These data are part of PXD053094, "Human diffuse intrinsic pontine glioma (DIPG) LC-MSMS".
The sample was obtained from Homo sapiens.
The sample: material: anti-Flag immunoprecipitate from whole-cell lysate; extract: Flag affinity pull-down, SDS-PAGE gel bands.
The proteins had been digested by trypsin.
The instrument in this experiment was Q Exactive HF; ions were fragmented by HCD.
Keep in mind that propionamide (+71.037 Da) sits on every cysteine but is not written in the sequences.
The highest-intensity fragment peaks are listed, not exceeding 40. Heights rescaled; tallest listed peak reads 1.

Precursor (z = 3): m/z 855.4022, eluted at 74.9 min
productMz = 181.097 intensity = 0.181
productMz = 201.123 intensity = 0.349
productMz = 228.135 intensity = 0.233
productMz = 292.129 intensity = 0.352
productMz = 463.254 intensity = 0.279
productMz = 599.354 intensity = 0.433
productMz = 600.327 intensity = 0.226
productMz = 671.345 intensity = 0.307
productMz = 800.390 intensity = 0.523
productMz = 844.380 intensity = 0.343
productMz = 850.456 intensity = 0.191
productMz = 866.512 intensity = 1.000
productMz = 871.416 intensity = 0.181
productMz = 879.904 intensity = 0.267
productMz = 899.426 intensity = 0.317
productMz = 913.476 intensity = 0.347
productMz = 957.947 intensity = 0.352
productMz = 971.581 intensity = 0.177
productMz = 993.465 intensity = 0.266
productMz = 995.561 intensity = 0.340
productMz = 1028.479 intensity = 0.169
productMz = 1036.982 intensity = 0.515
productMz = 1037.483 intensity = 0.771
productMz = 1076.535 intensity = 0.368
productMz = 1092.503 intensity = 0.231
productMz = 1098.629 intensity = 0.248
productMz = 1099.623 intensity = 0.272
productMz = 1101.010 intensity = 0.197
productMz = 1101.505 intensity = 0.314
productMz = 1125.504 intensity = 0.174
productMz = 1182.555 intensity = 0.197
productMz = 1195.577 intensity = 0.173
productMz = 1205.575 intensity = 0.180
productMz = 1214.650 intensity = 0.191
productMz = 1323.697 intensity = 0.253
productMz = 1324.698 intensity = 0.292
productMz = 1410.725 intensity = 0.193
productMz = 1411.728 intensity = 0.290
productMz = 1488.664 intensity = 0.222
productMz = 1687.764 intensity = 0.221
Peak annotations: {"463.254": "y5", "671.345": "y7", "800.390": "y8", "913.476": "y9", "1076.535": "y10", "1205.575": "y11", "1687.764": "y15", "844.380": "y15++", "879.904": "y16++", "957.947": "y18++", "993.465": "y19++", "1036.982": "y20++", "1101.010": "y21++", "1182.555": "y22++", "201.123": "b2", "1125.504": "b11", "1488.664": "b14", "1028.479": "y20-NH3++", "1092.503": "y21-NH3++", "228.135": "int(AGV)", "292.129": "int(YQ)", "1037.483": "y20++ 13C", "1101.505": "y21++ 13C"}
Best candidate: SLYQSAGVAPESFEYIEAHGTGTK, carrying a sodium ion in place of a proton (+21.982 Da) at an undetermined site
Match confidence: 90%
Taxon: Homo sapiens
Observed mass: 2563.185 Da